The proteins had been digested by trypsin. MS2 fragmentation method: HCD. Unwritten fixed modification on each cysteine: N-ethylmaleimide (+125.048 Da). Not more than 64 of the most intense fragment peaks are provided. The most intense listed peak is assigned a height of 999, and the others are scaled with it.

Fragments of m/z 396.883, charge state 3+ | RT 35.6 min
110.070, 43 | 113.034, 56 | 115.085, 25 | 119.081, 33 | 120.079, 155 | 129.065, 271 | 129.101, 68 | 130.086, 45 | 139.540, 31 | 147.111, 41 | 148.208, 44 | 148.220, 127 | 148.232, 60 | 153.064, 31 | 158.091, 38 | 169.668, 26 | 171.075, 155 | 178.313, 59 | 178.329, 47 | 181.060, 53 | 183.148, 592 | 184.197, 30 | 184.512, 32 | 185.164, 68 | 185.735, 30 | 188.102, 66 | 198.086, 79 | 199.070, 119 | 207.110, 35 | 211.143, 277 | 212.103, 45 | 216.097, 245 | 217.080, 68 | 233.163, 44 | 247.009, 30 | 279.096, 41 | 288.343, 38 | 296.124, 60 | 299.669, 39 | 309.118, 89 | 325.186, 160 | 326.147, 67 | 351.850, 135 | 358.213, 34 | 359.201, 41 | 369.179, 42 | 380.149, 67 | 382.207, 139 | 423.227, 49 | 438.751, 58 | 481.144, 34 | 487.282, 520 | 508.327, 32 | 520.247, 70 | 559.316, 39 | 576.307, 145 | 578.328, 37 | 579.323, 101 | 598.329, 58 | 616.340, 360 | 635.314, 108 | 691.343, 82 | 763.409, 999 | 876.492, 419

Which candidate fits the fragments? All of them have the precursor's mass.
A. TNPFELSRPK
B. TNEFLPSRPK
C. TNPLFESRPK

Best fit: C

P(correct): 99%
Peak assignments:
ion	m/z
F immonium	120.079
y1-H2O	129.101
y1-NH3	130.086
y1	147.111
PL-CO internal	183.148
a2	188.102
b2-H2O	198.086
b2-NH3	199.070
PL internal	211.143
NP internal	212.103
b2	216.097
ES internal	217.080
b3-NH3	296.124
y5-H2O++	299.669
y8+++	325.186
PLF internal	358.213
y6++	382.207
y7++	438.751
y8++	487.282
FESR internal	520.247
y5-H2O	598.329
y5	616.340
y6	763.409
y7	876.492